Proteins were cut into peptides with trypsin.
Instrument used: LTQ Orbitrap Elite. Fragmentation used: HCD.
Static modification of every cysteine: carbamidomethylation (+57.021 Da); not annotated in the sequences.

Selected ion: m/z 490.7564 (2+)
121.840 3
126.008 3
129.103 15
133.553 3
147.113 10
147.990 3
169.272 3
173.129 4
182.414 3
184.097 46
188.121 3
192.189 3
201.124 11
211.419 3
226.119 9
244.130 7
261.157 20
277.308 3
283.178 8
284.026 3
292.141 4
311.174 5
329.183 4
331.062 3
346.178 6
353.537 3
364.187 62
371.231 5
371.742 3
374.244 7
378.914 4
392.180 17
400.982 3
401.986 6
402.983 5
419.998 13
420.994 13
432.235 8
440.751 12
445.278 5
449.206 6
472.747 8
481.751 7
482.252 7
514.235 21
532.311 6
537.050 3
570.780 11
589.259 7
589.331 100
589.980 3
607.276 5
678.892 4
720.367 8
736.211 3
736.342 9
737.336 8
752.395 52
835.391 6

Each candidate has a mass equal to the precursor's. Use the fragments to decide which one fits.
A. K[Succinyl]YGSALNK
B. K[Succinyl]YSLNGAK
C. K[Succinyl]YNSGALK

Candidate A. Matched b and y ions by option: 11 for A, 4 for B and 4 for C.

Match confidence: fairly confident
Annotated peaks: 147.113 (y1), 261.157 (y2), 374.244 (y3), 445.278 (y4), 532.311 (y5), 589.331 (y6), 752.395 (y7), 392.180 (b2), 449.206 (b3), 607.276 (b5), 720.367 (b6), 129.103 (y1-H2O), 244.130 (y2-NH3), 589.259 (b5-H2O), 201.124 (a1), 364.187 (a2), 481.751 (prec-H2O++), 482.252 (prec-NH3++), 329.183 (int. GSAL)